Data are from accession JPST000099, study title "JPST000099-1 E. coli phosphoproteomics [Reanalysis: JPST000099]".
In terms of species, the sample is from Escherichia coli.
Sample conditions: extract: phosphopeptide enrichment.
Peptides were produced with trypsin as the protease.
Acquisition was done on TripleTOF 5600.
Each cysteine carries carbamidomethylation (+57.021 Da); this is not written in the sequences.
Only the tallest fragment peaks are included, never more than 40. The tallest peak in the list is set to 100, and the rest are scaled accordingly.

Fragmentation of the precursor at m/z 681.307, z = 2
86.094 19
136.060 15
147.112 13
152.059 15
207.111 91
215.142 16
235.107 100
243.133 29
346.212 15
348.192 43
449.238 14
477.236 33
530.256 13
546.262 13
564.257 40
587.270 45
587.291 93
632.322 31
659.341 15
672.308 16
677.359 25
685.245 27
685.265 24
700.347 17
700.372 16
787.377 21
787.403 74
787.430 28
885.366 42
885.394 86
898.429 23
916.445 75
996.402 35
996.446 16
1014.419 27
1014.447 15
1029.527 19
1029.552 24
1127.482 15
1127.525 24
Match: SFLESLGS(+79.97)DQAK - 99%
Mods: phosphorylation on S8 | Elemental formula: C55H89N14O24P | Monoisotopic mass: 1360.5912 Da | Matched intensity: 68% | Backbone bonds with an ion: 7 of 11 | From protein: Chaperone protein HtpG (htpG, P0A6Z5) | Protein positions: 104-115 | Organism: Escherichia coli
Annotated peaks: 86.09 is immonium L/I, 147.11 is y1, 207.11 is a2, 235.11 is b2, 243.13 is int(LE), 346.21 is y3, 348.19 is b3, 449.24 is a4, 477.24 is b4, 530.26 is y5-H3PO4, 546.26 is b5-H2O, 564.26 is b5, 587.27 is y6-H3PO4, 632.32 is prec-H3PO4++, 659.34 is b6-H2O, 672.31 is prec-H2O++, 677.36 is b6, 685.27 is y6, 700.37 is y7-H3PO4, 787.40 is y8-H3PO4, 885.37 is y8, 916.45 is y9-H3PO4, 996.40 is y9-H2O, 1014.42 is y9, 1029.53 is y10-H3PO4, 1127.48 is y10